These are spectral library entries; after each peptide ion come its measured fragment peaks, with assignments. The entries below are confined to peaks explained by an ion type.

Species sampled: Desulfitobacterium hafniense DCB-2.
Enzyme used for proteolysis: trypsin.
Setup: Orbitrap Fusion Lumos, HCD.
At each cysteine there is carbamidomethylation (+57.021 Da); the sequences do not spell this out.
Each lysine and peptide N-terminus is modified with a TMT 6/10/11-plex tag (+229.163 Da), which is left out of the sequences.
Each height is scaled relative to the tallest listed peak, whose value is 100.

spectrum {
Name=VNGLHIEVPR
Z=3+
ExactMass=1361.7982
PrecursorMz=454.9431
|m/z|Relative intensity|Annotation|
|---:|---:|---:|
|110.072|100|imm(H)|
|112.088|1|imm(R-NH3)|
|158.094|3|y1-NH3|
|175.120|12|y1|
|215.141|3|int IE-CO|
|223.157|11|int LH-CO|
|230.172|12|tag ion|
|243.136|7|int IE|
|251.152|6|int LH|
|254.163|1|y2-H2O|
|255.147|34|y2-NH3|
|272.174|16|y2|
|301.246|8|a1|
|329.241|16|b1|
|354.216|3|y3-NH3|
|362.185|3|int HIE-H2O|
|371.240|26|y3|
|375.717|2|y6^2+|
|375.730|8|b5^2+|
|380.196|3|int HIE|
|415.290|1|a2|
|432.272|1|b6^2+|
|443.285|18|b2|
|472.312|11|a3|
|479.265|2|int HIEV|
|482.276|7|y4-H2O|
|496.794|3|b7^2+|
|500.285|26|y4|
|500.307|54|b3|
|585.397|43|a4|
|613.367|22|y5|
|613.393|37|b4|
|750.433|10|y6|
|920.536|1|y8|
|1034.578|1|y9|
|1035.582|1|y9 isotope|
}
Match confidence: near certain

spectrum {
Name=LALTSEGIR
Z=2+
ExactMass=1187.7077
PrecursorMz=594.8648
|m/z|Relative intensity|Annotation|
|---:|---:|---:|
|102.056|3|imm(E)|
|112.088|3|imm(R-NH3)|
|158.093|16|y1-NH3|
|175.120|50|y1|
|230.172|100|tag ion|
|271.178|6|y2-NH3|
|274.105|6|int SEG|
|286.178|4|int ALT|
|315.261|21|a1|
|328.200|9|y3-NH3|
|343.257|27|b1|
|345.227|38|y3|
|375.153|3|int TSEG|
|386.299|6|a2|
|414.294|34|b2|
|457.243|3|y4-NH3|
|474.270|3|y4|
|499.384|4|a3|
|527.379|25|b3|
|561.302|6|y5|
|585.859|6|precursor-H2O^2+|
|610.416|6|b4-H2O|
|628.427|20|b4|
|662.350|11|y6|
|687.463|3|a5|
|697.448|11|b5-H2O|
|715.458|17|b5|
|775.434|13|y7|
|816.506|9|a6|
|826.491|5|b6-H2O|
|844.501|20|b6|
|846.471|42|y8|
|883.512|4|b7-H2O|
|901.523|39|b7|
}
Match confidence: near certain

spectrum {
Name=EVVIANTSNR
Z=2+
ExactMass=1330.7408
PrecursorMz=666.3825
|m/z|Relative intensity|Annotation|
|---:|---:|---:|
|112.088|11|imm(R-NH3)|
|157.109|4|y1-H2O|
|158.093|18|y1-NH3|
|175.120|56|y1|
|230.172|100|tag ion|
|269.126|8|int ANT-H2O|
|272.137|18|y2-NH3|
|287.137|4|int ANT|
|289.164|8|y2|
|312.230|5|int VVI|
|331.220|43|a1|
|359.170|7|y3-NH3|
|359.215|58|b1|
|376.197|11|y3|
|430.290|13|a2|
|458.284|51|b2|
|460.218|4|y4-NH3|
|529.361|6|a3|
|557.354|60|b3|
|574.262|9|y5-NH3|
|591.289|8|y5|
|662.326|9|y6|
|670.438|34|b4|
|741.475|21|b5|
|775.409|9|y7|
|855.518|6|b6|
|874.479|9|y8|
|973.548|8|y9|
}
Match confidence: near certain

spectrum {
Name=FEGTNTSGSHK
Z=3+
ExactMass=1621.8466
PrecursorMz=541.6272
|m/z|Relative intensity|Annotation|
|---:|---:|---:|
|110.072|100|imm(H)|
|230.171|25|tag ion|
|257.172|8|y2^2+|
|300.689|2|y3^2+|
|376.278|19|y1|
|377.241|2|b1|
|506.285|4|b2|
|513.338|3|y2|
|563.305|3|b3|
|657.391|3|y4|
|664.355|3|b4|
|744.422|4|y5|
|778.397|4|b5|
}
Match confidence: near certain